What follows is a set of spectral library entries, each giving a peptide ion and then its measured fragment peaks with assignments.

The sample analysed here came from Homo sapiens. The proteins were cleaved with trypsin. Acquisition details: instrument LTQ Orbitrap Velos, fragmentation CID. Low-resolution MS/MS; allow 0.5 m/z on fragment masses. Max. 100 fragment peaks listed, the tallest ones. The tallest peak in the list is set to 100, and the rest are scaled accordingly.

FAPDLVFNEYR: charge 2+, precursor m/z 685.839
577.0: 100 <y9++>
728.5: 17 <y5+>
577.8: 12
827.6: 7 <y6+>
729.5: 6 <y5+ M+1>
581.3: 6 <y4+>
431.2: 5 <b4+>
643.4: 5 <b6+>
1056.7: 5
828.6: 4 <y6+ M+1>
568.1: 4
1152.7: 4 <y9+>
343.1: 4
425.3: 3
1153.7: 3 <y9+ M+1>
341.1: 3
730.4: 3
326.2: 3
544.4: 3 <b5+>
429.1: 3
612.6: 2 <y10++>
940.7: 2 <y7+>
338.3: 2 <y2+>
430.2: 2
644.5: 2 <b6+ M+1>
1055.7: 2
941.7: 2 <y7+ M+1>
342.2: 2
582.4: 2 <y4+ M+1>
615.4: 1
572.3: 1
397.4: 1
625.3: 1
1057.8: 1
646.7: 1
642.4: 1
829.5: 1
790.7: 1
357.3: 1
528.7: 1
628.3: 1
516.2: 1
815.5: 1
726.9: 1
315.1: 1
602.1: 1
Estimated confidence: firm, 99%